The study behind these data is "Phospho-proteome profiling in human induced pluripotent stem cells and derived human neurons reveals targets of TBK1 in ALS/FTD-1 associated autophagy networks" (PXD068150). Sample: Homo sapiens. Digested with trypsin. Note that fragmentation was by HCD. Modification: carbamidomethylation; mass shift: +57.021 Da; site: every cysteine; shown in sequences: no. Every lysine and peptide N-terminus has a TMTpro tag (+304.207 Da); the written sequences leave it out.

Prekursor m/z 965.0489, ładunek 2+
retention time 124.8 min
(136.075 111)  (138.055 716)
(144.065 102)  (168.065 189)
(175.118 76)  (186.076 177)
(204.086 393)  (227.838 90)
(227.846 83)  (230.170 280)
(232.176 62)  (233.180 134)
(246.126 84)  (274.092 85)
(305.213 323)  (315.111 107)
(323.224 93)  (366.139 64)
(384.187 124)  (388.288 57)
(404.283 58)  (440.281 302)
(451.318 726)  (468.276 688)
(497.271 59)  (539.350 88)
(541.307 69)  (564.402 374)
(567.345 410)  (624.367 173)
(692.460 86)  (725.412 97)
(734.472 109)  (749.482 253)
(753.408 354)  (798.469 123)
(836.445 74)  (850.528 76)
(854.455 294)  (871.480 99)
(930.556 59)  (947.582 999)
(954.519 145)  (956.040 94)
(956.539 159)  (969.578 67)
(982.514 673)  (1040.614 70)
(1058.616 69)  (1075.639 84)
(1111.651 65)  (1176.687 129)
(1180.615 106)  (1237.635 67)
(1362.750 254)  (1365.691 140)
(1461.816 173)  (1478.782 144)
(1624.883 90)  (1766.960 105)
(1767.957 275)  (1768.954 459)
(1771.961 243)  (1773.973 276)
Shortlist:
#1 YVGETQPTGQIK 0.99
Mods: only the fixed ones
Elemental formula: C74[13C]14H143N17[15N]4O26
Calculated mass: 1928.0864 Da
Share of listed intensity explained: 62%
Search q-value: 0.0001
From protein: Deoxynucleoside triphosphate triphosphohydrolase SAMHD1 (SAMHD1, Q9Y3Z3)
Protein positions: 456-467
Peak labels:
y6 947.582
y1 451.318
b1 468.276
b6 982.514
b2 567.345
y2 564.402
b4 753.408
whole tag 305.213
a1 440.281
b5 854.455
y10 1362.750
y4 749.482
b3 624.367
y11 1461.816
prec-NH3 2+ 956.539
a6 954.519
b11 1478.782
b10 1365.691
y8 1176.687
int(QPTG) 384.187
immonium Y 136.075
b8 1180.615
a4 725.412
prec-H2O 2+ 956.040
a2 539.350
y3 692.460
y7 1075.639
y5 850.528
b5-H2O 836.445
y7-NH3 1058.616
b9 1237.635
y6-NH3 930.556
int(PTGQI) 497.271